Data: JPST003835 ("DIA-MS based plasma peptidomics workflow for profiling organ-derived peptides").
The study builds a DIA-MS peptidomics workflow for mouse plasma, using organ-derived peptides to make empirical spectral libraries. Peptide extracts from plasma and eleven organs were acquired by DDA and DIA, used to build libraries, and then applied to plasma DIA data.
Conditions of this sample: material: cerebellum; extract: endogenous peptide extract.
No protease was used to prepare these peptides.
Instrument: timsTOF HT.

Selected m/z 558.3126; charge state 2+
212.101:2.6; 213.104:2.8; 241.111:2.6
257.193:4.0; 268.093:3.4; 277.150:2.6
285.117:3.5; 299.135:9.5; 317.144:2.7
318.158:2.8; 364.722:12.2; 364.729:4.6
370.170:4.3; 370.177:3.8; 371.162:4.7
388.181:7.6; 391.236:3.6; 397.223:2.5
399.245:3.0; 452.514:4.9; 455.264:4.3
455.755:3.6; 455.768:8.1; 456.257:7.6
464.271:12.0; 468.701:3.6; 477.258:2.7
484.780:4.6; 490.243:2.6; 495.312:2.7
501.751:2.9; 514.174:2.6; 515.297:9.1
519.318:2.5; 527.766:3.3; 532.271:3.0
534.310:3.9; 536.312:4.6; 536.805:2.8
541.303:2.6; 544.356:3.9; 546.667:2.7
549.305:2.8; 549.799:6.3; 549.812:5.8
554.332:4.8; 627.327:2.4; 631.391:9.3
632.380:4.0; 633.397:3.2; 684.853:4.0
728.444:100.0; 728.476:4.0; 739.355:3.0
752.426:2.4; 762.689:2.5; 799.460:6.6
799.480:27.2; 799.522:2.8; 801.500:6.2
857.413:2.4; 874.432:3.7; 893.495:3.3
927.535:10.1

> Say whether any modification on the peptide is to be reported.
No modification to report.

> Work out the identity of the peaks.
y4+ = 544.36 | y5+ +S = 631.39 | y6+ +P = 728.44 | y6++ = 364.72 | y7+ +A = 799.48 | y8+ +Q = 927.54 | y8++ = 464.27 | b3+ +STQ = 317.14 | b4+ +A = 388.18 | y7-H2O++ = 391.24 | y8-H2O++ = 455.26 | y8-NH3++ = 455.76 | b3-H2O+ = 299.14 | b4-H2O+ = 370.17 | b4-NH3+ = 371.16 | precursor-H2O++ = 549.31 | precursor-NH3++ = 549.80 | internal-PSLQK = 554.33

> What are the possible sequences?
STQAPSLQKR - 0.99